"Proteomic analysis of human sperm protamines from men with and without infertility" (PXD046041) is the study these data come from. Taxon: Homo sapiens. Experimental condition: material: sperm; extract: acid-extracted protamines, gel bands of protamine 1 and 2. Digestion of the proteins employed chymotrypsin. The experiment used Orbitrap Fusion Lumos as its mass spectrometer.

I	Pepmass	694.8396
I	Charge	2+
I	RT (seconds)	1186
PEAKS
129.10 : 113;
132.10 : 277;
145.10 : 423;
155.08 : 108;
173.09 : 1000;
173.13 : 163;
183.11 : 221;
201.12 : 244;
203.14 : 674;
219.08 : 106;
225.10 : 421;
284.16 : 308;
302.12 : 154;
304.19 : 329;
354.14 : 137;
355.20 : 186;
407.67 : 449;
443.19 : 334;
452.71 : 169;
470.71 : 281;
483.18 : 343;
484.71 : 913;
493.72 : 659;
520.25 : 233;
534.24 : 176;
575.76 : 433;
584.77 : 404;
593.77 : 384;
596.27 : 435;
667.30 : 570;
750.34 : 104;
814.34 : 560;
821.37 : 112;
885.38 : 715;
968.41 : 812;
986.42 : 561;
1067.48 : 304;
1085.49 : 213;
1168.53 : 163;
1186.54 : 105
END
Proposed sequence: SHEEIAM(+15.99)ATVTAL (99%)
Molecular formula: C58H97N15O22S
Theoretical neutral mass: 1387.6653 Da
Mass error: -0.5 ppm
Explained intensity: 87%
Bond coverage: 11 of 12
Source protein: Fructose-bisphosphate aldolase A (ALDOA, P04075)
Protein positions: 245-257
Taxon: Homo sapiens
What each peak is: y1 132.10 | y2 203.14 | y3 304.19 | b2 225.10 | b3 354.14 | b4 483.18 | b5 596.27 | b6 667.30 | b7 814.34 | b7++ 407.67 | b8 885.38 | b8++ 443.19 | b9 986.42 | b9++ 493.72 | b10 1085.49 | b11 1186.54 | b11++ 593.77 | b7-CH4SO 750.34 | b8-CH4SO 821.37 | b9-H2O 968.41 | b9-H2O++ 484.71 | b10-H2O 1067.48 | b10-H2O++ 534.24 | b11-H2O 1168.53 | b11-H2O++ 584.77 | int AT-CO 145.10 | int AT-H2O 155.08 | int AT 173.09 | int TV-CO 173.13 | int TV-H2O 183.11 | int TV 201.12 | int AM(+15.99) 219.08